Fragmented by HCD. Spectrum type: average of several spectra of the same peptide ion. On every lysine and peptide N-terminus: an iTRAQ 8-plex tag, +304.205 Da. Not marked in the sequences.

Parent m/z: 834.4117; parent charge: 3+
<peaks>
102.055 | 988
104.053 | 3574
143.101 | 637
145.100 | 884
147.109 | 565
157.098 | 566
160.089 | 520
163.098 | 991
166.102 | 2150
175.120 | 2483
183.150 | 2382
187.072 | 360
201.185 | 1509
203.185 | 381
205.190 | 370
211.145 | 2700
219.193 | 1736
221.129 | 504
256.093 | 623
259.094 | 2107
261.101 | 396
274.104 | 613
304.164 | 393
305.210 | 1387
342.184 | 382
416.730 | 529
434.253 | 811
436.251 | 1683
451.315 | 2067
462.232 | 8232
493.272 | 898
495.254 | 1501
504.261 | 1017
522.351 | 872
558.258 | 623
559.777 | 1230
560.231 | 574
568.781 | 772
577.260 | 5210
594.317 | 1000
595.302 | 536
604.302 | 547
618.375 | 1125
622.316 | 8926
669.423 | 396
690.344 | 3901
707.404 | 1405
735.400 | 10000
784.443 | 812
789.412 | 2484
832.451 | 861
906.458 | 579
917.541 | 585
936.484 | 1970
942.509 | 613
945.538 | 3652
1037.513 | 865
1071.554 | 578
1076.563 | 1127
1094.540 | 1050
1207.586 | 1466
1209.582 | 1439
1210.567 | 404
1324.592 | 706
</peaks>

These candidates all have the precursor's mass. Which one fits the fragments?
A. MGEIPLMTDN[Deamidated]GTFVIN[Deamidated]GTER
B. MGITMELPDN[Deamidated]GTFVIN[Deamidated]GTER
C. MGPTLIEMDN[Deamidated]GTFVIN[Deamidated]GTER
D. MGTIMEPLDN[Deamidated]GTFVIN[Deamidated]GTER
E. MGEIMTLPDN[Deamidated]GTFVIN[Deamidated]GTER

The answer is A.

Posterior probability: 0.99
Assignments: 102.055: imm. E; 104.053: imm. M; 175.120: y1; 183.150: int(IP-CO); 187.072: int(GE); 211.145: int(IP); 256.093: int(N[Deamidated]GT-H2O); 274.104: int(N[Deamidated]GT); 304.164: y2; 305.210: cleaved tag; 342.184: int(PLM); 436.251: b1; 462.232: y4; 493.272: b2; 558.258: int(PLMTD); 560.231: y5-NH3; 577.260: y5; 594.317: a3; 604.302: b3-H2O; 622.316: b3; 690.344: y6; 707.404: a4; 735.400: b4; 789.412: y7; 832.451: b5; 917.541: a6; 936.484: y8; 945.538: b6; 1037.513: y9; 1076.563: b7; 1094.540: y10; 1209.582: y11; 1210.567: y11 isotope; 1324.592: y12